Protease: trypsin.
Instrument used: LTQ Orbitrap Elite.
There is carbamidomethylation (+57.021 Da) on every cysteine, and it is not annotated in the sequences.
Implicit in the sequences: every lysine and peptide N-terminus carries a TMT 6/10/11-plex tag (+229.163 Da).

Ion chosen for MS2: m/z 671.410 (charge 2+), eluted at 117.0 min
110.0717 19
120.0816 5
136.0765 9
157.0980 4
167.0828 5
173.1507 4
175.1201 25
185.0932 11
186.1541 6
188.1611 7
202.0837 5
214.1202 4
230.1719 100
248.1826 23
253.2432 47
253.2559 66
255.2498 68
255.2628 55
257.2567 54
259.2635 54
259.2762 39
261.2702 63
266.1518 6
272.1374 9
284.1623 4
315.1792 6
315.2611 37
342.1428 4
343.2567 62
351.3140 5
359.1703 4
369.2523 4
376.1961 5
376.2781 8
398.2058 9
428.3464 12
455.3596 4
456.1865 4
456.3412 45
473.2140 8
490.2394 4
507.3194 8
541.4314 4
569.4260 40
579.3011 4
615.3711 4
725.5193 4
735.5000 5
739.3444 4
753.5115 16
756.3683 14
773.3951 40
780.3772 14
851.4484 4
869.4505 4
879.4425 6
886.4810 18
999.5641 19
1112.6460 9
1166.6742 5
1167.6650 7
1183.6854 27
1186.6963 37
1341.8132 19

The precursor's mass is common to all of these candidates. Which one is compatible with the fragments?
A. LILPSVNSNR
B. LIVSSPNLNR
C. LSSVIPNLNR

A, i.e. LILPSVNSNR. Matches among the b and y ions: 10 for A, 5 for B and 3 for C.

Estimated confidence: secure
Labelled peaks: 175.1201: y1, 230.1719: tag ion, 266.1518: int. PSV-H2O, 272.1374: y2-NH3, 284.1623: int. PSV, 315.2611: a1, 343.2567: b1, 359.1703: y3-NH3, 376.1961: y3, 398.2058: int. PSVN, 428.3464: a2, 456.3412: b2, 473.2140: y4-NH3, 490.2394: y4, 541.4314: a3, 569.4260: b3, 725.5193: a5, 735.5000: b5-H2O, 753.5115: b5, 756.3683: y7-NH3, 773.3951: y7, 869.4505: y8-NH3, 886.4810: y8, 999.5641: y9, 1341.8132: precursor